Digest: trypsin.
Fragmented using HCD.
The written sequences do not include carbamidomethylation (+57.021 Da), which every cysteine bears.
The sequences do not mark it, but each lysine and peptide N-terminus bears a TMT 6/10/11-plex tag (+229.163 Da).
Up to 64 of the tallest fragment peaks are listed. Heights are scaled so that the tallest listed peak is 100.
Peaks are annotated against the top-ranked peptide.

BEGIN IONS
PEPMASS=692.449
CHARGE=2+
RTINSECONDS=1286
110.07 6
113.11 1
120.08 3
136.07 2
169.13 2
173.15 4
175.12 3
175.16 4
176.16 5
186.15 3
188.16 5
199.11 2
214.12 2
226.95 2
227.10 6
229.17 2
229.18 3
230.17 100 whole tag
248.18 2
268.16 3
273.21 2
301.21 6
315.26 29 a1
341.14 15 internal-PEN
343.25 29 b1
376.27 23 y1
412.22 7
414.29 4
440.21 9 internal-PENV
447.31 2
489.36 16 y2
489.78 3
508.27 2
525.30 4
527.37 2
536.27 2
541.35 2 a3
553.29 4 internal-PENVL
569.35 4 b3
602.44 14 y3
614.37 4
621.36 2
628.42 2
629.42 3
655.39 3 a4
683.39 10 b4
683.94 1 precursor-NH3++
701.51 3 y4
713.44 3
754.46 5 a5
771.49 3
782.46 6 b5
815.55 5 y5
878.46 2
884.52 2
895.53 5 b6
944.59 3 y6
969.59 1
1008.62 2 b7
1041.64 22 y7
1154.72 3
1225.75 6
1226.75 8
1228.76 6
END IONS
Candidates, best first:
  LPENVLLK (high, 99%)
Calculated monoisotopic mass: 1382.8903 Da
Matched intensity: 69%
Bond coverage: 7 of 7
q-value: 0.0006
Neutral mass: 1382.883 Da